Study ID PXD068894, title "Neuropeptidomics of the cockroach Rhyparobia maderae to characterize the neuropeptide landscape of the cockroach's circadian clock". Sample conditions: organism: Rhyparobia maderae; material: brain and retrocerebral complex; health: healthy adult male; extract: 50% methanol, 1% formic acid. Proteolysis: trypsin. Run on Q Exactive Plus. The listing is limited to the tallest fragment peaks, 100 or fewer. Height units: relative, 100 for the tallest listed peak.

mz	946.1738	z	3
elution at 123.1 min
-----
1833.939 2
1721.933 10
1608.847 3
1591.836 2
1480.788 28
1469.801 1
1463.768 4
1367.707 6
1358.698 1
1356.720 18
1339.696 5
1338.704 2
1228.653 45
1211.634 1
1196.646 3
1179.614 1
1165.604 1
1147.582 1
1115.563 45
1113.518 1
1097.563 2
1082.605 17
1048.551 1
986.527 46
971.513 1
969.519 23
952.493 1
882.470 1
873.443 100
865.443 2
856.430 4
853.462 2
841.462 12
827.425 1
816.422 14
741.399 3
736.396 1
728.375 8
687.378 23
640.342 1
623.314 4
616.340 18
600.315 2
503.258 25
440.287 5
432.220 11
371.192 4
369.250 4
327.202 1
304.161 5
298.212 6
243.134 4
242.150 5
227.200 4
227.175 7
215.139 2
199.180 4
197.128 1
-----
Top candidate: LLAAAC(+57.02)QLQLNGNLQLELGEALAQER
Certainty: very strong
Lower-ranked matches: none
Formula: C121H206N36O40S | Share of listed intensity explained: 95% | Bonds covered: 22 of 25 | Neutral mass: 2835.500 Da | Order not shown by the fragments: G12-N13, E25-R26
Assigned peaks: [(304.161, "y2 +ER"), (432.220, "y3 +Q"), (503.258, "y4 +A"), (616.340, "y5 +L"), (687.378, "y6 +A"), (816.422, "y7 +E"), (873.443, "y8 +G"), (986.527, "y9 +L"), (1115.563, "y10 +E"), (1228.653, "y11 +L"), (1356.720, "y12 +Q"), (1469.801, "y13 +L"), (227.175, "b2 +LL"), (298.212, "b3 +A"), (369.250, "b4 +A"), (440.287, "b5 +A"), (600.315, "b6 +C(+57.02)"), (728.375, "b7 +Q"), (841.462, "b8 +L"), (969.519, "b9 +Q"), (1082.605, "b10 +L"), (1196.646, "b11 +N"), (1367.707, "b13 +GN"), (1480.788, "b14 +L"), (1608.847, "b15 +Q"), (1721.933, "b16 +L"), (1097.563, "y10-H2O"), (1211.634, "y11-NH3"), (1338.704, "y12-H2O"), (1339.696, "y12-NH3"), (952.493, "b9-NH3"), (1179.614, "b11-NH3"), (1463.768, "b14-NH3"), (1591.836, "b15-NH3"), (1833.939, "b17-NH3"), (199.180, "a2"), (215.139, "int. LE-CO"), (242.150, "int. QL"), (243.134, "int. LE"), (327.202, "int. LAAA"), (371.192, "int. QLE")]